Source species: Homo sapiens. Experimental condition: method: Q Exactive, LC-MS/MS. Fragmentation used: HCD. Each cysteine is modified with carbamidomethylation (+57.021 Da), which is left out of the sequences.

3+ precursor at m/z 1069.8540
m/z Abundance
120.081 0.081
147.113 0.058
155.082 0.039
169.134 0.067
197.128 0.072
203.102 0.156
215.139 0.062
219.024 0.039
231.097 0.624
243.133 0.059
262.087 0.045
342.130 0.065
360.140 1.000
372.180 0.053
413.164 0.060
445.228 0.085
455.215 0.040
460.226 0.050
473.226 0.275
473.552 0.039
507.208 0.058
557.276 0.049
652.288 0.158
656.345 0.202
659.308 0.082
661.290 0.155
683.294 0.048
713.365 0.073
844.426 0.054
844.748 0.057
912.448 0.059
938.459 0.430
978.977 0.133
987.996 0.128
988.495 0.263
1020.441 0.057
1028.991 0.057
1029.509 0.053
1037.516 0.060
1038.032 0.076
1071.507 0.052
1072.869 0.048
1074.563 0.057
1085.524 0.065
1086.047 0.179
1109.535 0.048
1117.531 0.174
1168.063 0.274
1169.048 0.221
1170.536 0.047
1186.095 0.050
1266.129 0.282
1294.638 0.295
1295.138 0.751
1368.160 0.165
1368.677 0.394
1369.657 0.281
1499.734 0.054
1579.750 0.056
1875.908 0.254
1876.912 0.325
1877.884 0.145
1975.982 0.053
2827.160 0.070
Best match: TEEIFGPVTCVVPFDSEEEVIERANNVK
Confidence in the match: highly likely
Modified residues: only the fixed ones
Error: -1.2 ppm
Share of listed intensity explained: 70%
Bonds covered: 11 of 27
Species: Homo sapiens
Precursor neutral mass: 3206.540 Da
Order taken from the database: T1-E2, P7-V8, P13-V27
Marked peaks: imm(F) 120.081 | y1 147.113 | internal GP 155.082 | internal PV-CO 169.134 | internal PV 197.128 | a2 203.102 | internal EI-CO 215.139 | b2 231.097 | internal EI 243.133 | internal TC 262.087 | b3-H2O 342.130 | b3 360.140 | a4 445.228 | b4-H2O 455.215 | internal VTCV 460.226 | b4 473.226 | internal PVTCV 557.276 | internal PVTCVV 656.345 | b6-H2O 659.308 | y16²⁺ 938.459 | y17-H2O²⁺ 978.977 | y17²⁺ 987.996 | y17²⁺ iso1 988.495 | y18²⁺ 1037.516 | y19²⁺ 1117.531 | y20²⁺ 1168.063 | y22²⁺ 1266.129 | y23²⁺ 1294.638 | y23²⁺ iso1 1295.138 | y24²⁺ 1368.160 | y13-NH3 1499.734 | y16 1875.908 | y16 iso1 1876.912